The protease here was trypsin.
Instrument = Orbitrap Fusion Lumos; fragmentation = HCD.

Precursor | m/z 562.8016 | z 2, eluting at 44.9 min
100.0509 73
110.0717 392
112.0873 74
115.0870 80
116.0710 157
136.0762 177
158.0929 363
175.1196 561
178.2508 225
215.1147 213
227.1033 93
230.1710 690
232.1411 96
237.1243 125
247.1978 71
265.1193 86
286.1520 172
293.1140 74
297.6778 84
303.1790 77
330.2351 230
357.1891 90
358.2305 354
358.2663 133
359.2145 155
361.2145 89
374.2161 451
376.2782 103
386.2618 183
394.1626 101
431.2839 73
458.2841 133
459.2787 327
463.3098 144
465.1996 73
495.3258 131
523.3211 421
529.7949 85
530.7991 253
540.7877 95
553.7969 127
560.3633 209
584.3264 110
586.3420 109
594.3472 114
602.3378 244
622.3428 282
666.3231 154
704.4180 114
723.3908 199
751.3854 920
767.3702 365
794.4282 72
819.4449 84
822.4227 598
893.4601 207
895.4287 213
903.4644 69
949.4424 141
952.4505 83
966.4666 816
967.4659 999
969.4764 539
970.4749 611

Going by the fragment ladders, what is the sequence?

At charge 2+, a precursor m/z of 562.8016 gives a neutral mass of 1123.589 Da.

The y ions, taken from the C-terminus, build up from water plus a proton (19.018):
y1 175.1196: +156.1018 = R
y2 232.1411: +57.0215 = G
y3 303.1790: +71.0379 = A
y4 374.2161: +71.0371 = A
y6 666.3231: +292.1070 = a gap, perhaps E + Y
y7 767.3702: +101.0471 = T
What is left from the last y ion to MH+: 357.23 = Q with the terminal +229.16

From a start of one proton (1.007), the b ions read from the N-terminal end:
b1 358.2305: +357.2232 = Q with the terminal +229.16
b2 459.2787: +101.0482 = T
b3 622.3428: +163.0641 = Y
b4 751.3854: +129.0426 = E
b5 822.4227: +71.0373 = A
b6 893.4601: +71.0374 = A
What is left from the last b ion to MH+ less water: 213.13 = a gap, perhaps G + R, or N + V

matched_peptide = [TMT6plex]-QTYEAAGR; calculated_mass = 1123.582 Da.

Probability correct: 99%
Assigned peaks: 175.12 -> y1, 232.14 -> y2, 303.18 -> y3, 374.22 -> y4, 666.32 -> y6, 767.37 -> y7, 358.23 -> b1, 459.28 -> b2, 622.34 -> b3, 751.39 -> b4, 822.42 -> b5, 893.46 -> b6, 158.09 -> y1-NH3, 215.11 -> y2-NH3, 286.15 -> y3-NH3, 357.19 -> y4-NH3, 330.24 -> a1, 431.28 -> a2, 594.35 -> a3, 723.39 -> a4, 794.43 -> a5, 553.80 -> precursor-H2O^2, 394.16 -> internal TYE, 465.20 -> internal TYEA, 112.09 -> imm R-NH3, 136.08 -> imm Y, 230.17 -> tag ion